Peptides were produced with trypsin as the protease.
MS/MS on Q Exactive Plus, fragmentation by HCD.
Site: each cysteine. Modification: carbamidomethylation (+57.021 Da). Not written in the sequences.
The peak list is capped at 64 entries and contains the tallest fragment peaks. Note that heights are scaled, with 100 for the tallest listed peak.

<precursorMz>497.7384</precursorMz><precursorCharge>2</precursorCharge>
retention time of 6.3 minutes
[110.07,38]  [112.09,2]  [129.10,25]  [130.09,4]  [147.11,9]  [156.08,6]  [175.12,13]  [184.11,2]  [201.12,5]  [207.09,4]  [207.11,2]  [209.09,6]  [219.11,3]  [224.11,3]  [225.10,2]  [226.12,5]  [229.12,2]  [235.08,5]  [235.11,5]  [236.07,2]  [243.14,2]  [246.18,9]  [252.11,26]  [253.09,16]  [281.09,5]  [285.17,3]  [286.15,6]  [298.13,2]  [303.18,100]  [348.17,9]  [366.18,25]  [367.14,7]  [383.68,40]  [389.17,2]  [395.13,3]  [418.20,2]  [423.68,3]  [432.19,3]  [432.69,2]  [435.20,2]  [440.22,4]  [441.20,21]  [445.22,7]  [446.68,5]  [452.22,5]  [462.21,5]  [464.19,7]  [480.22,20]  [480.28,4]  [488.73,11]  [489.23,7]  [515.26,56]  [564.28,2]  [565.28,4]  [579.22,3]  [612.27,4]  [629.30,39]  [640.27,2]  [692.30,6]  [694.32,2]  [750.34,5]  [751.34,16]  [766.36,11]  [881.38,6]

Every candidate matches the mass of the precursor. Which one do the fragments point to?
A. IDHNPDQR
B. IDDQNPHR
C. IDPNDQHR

Choice A (IDHNPDQR).

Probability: 99%
Peak annotations: 175.12 (y1); 303.18 (y2); 418.20 (y3); 515.26 (y4); 629.30 (y5); 766.36 (y6); 383.68 (y6²⁺); 881.38 (y7); 441.20 (y7²⁺); 229.12 (b2); 366.18 (b3); 480.22 (b4); 692.30 (b6); 285.17 (y2-H2O); 286.15 (y2-NH3); 612.27 (y5-NH3); 432.19 (y7-H2O²⁺); 432.69 (y7-NH3²⁺); 348.17 (b3-H2O); 462.21 (b4-H2O); 201.12 (a2); 452.22 (a4); 488.73 (prec-H2O²⁺); 489.23 (prec-NH3²⁺); 224.11 (HN-CO internal); 225.10 (DH-CO internal); 252.11 (HN internal); 253.09 (DH internal); 367.14 (DHN internal); 464.19 (DHNP internal); 110.07 (imm(H)); 112.09 (imm(R-NH3))